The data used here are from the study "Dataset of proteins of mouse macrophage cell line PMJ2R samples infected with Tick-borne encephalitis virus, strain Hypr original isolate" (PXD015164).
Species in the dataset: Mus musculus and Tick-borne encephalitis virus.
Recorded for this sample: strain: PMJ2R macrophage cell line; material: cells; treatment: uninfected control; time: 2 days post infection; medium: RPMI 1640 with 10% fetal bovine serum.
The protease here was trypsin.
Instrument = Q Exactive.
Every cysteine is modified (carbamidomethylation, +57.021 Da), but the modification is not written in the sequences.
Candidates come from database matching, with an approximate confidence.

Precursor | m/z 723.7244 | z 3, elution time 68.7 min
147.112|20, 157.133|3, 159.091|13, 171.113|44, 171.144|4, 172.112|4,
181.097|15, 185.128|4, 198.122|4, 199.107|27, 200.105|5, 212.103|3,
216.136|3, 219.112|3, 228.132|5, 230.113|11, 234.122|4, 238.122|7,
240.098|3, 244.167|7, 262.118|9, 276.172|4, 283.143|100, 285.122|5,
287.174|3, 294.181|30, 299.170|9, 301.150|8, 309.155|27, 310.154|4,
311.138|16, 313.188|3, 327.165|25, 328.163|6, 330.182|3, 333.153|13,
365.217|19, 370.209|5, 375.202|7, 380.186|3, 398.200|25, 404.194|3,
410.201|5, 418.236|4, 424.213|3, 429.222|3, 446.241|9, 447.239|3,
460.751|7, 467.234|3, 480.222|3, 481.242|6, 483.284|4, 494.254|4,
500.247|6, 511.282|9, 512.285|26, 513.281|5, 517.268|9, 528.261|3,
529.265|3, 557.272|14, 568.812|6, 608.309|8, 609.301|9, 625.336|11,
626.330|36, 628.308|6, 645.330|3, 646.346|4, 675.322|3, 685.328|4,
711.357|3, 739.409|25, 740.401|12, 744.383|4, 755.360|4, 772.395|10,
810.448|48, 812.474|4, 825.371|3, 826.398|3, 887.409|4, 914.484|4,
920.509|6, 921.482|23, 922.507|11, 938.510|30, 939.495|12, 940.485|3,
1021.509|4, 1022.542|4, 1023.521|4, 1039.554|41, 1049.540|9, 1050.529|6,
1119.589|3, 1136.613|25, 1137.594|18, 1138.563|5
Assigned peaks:
294.181,y2
512.285,y4
739.409,y7
147.112,y1
365.217,y3
370.209,y7^2
418.236,y8-17^2
744.383,b13^2
276.172,y2-18
313.188,y5^2
Peptide call: LEEEGEQFVKKIGGIFAFK (high, 90%)
Formula: C102H157N23O29; Monoisotopic mass: 2168.1518 Da; Share of listed intensity explained: 13%; Cleavages seen: 7 of 18; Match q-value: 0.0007; Source protein: Sterol carrier protein 2 (Scp2, P32020); Position in protein: 444-462; Observed mass: 2168.151 Da